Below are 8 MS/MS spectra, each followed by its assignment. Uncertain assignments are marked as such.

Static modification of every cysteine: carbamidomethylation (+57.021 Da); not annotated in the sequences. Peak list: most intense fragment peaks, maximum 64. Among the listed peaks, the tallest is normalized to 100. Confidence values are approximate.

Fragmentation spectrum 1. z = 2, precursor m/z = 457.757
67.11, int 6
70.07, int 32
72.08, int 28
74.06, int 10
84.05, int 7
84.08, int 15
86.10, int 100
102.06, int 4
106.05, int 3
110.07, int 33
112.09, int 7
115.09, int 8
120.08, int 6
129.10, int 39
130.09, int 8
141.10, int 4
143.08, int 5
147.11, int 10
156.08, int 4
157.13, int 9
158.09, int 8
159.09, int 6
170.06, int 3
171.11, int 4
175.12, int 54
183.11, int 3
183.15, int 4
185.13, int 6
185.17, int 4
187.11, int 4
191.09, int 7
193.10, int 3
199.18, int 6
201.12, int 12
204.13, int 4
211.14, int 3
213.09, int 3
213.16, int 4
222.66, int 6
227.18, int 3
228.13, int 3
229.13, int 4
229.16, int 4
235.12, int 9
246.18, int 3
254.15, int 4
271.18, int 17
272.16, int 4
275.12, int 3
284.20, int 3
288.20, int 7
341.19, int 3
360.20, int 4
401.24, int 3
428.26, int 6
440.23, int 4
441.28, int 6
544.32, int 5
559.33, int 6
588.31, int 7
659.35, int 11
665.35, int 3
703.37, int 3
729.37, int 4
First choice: AALALDNAR
ID confidence: 0.60
Could also be: something else, 0.40
Fragment assignments:
- y1 +R, 175.12
- y3 +NA, 360.20
- y5 +LD, 588.31
- y6 +A, 659.35
- b2 +AA, 143.08
- y1-NH3, 158.09
- y2-NH3, 229.13
- a2, 115.09
- immonium L/I, 86.10
- immonium R-NH3, 112.09

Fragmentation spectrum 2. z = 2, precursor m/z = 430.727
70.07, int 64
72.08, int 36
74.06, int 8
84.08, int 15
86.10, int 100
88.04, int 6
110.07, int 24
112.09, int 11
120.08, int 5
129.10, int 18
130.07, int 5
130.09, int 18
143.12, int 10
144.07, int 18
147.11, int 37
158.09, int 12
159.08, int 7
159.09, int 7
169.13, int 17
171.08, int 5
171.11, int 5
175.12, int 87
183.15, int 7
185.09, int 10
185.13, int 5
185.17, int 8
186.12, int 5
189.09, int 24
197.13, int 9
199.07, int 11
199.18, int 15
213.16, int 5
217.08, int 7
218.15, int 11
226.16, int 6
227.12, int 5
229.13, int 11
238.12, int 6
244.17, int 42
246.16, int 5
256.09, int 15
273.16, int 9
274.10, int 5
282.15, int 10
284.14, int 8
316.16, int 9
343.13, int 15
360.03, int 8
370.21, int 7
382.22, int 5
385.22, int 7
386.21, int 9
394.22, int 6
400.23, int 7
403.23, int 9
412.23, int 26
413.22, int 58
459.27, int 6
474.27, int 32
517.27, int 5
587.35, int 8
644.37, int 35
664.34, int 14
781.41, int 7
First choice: DTGLALDR
ID confidence: 0.80
Could also be: something else, 0.20
Fragment assignments:
- y1 +R, 175.12
- y3 +LD, 403.23
- y4 +A, 474.27
- y5 +L, 587.35
- y6 +G, 644.37
- b2 +DT, 217.08
- b3 +G, 274.10
- y1-NH3, 158.09
- y3-H2O, 385.22
- b2-H2O, 199.07
- b3-H2O, 256.09
- a1, 88.04
- a2, 189.09
- immonium T, 74.06
- immonium L/I, 86.10
- immonium R-NH3, 112.09

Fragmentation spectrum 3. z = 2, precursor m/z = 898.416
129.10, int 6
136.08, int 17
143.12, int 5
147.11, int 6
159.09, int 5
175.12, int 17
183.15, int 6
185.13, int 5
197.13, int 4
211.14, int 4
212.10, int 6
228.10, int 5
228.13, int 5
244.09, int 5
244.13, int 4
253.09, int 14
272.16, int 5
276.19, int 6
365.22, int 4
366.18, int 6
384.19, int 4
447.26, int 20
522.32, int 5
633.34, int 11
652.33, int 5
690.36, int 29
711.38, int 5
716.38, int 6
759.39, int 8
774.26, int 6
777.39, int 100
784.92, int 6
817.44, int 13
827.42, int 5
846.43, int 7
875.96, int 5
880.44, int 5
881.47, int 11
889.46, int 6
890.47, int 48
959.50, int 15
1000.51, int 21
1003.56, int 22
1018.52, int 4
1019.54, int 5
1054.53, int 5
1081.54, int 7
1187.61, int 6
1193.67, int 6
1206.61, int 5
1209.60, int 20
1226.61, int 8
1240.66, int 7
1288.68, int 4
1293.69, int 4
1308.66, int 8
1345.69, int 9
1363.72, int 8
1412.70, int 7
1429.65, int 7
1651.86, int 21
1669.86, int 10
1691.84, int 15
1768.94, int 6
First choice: no confident match

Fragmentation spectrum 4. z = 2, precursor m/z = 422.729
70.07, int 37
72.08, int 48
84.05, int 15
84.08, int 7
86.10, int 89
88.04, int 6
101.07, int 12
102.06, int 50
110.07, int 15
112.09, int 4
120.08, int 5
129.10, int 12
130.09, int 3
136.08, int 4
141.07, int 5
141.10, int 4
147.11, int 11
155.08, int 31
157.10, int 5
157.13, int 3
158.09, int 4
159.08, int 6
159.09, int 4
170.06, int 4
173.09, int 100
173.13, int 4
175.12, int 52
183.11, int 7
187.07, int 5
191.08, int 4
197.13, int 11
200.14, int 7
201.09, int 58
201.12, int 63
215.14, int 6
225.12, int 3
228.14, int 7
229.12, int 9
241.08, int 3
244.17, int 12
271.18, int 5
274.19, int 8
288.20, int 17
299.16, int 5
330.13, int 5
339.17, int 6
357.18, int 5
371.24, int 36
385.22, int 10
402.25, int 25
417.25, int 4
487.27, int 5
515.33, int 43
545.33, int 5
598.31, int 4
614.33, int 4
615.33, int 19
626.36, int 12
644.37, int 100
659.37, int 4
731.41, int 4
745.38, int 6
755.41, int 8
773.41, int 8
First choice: AEELNLR
ID confidence: 0.95
Modified residues: none; Calculated mass: 843.4450 Da; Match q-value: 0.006; Protein's organism: Streptomyces rimosus
Fragment assignments:
- y1 +R, 175.12
- y2 +L, 288.20
- y3 +N, 402.25
- y4 +L, 515.33
- y5 +E, 644.37
- y6 +E, 773.41
- b2 +AE, 201.09
- b3 +E, 330.13
- y1-NH3, 158.09
- y2-NH3, 271.18
- y3-NH3, 385.22
- y5-H2O, 626.36
- y6-H2O, 755.41
- a2, 173.09
- LN-CO internal, 200.14
- LN internal, 228.14
- ELN-H2O internal, 339.17
- ELN internal, 357.18
- immonium E-H2O, 84.05
- immonium L/I, 86.10
- immonium E, 102.06
- immonium R-NH3, 112.09

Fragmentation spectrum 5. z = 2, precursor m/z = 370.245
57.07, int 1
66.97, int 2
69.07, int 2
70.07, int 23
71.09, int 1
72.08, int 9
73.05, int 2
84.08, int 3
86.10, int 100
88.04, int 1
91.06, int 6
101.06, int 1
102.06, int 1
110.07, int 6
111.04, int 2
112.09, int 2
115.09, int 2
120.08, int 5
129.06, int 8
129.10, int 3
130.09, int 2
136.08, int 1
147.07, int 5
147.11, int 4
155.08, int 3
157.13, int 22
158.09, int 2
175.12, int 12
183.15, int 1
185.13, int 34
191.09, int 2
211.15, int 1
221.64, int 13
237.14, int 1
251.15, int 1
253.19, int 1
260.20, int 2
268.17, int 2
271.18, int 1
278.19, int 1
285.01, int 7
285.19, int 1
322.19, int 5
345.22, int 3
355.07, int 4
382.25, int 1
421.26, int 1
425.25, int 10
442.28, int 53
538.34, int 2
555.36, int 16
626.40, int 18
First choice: IALPGLR
ID confidence: 0.80
Could also be: something else, 0.20
Fragment assignments:
- y1 +R, 175.12
- y3 +GL, 345.22
- y4 +P, 442.28
- y4^2, 221.64
- y5 +L, 555.36
- y5^2, 278.19
- y6 +A, 626.40
- b2 +IA, 185.13
- y1-NH3, 158.09
- y2-NH3, 271.18
- y4-NH3, 425.25
- y5-NH3, 538.34
- a2, 157.13
- PG internal, 155.08
- LP-CO internal, 183.15
- LP internal, 211.15
- LPG internal, 268.17
- immonium P, 70.07
- immonium L/I, 86.10
- immonium R-NH3, 112.09

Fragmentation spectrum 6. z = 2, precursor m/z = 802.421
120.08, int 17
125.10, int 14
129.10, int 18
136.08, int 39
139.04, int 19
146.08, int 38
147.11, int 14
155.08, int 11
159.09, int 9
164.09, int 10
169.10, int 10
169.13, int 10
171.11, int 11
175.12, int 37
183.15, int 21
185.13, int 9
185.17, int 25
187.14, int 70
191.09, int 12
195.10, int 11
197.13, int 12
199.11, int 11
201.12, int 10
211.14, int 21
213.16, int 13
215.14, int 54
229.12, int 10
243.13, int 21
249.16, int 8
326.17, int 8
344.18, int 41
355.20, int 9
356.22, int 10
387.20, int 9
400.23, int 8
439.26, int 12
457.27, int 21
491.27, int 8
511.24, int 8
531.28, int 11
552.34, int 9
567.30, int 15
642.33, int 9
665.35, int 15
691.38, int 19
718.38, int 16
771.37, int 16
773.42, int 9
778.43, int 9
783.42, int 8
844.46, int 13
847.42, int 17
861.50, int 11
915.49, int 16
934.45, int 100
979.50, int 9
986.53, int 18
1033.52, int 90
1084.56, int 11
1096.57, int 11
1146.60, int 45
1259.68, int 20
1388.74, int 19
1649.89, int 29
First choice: no peptide assigned

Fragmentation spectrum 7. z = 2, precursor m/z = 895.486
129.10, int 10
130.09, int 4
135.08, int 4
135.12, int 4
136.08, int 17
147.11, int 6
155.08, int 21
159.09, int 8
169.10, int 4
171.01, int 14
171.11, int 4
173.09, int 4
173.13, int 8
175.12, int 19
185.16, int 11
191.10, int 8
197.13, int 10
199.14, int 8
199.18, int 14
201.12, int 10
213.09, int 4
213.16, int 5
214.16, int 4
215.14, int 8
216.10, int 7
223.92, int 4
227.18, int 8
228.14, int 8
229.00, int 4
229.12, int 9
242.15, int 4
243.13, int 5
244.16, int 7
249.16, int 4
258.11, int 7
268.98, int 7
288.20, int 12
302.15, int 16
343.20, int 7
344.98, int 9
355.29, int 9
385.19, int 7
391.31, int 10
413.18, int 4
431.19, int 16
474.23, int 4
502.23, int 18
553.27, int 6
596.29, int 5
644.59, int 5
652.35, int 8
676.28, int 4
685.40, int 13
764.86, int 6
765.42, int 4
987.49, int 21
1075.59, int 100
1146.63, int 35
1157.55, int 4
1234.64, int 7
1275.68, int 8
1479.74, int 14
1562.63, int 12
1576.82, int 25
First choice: no confident match

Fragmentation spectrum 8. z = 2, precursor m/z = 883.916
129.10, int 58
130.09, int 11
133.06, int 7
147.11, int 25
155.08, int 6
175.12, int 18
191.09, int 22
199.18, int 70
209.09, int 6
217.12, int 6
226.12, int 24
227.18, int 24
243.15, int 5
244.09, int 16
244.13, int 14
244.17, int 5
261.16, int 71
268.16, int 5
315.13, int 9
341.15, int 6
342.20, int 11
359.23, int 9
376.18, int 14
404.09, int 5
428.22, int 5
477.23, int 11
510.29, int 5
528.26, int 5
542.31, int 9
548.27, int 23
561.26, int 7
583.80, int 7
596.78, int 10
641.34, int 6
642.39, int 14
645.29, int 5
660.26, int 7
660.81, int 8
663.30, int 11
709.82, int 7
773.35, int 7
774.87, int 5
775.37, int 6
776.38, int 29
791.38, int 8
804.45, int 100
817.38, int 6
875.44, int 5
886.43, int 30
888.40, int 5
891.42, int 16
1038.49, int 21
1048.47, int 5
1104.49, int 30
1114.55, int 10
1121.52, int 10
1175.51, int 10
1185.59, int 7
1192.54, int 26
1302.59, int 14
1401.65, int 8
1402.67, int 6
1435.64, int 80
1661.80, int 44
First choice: none found

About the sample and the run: The material is from Streptomyces rimosus subsp. rimosus. Protein digestion was performed with trypsin. Measurements were performed with Q Exactive HF as the instrument. Fragment m/z values are singly charged equivalents where a charge could be assigned, and as recorded otherwise.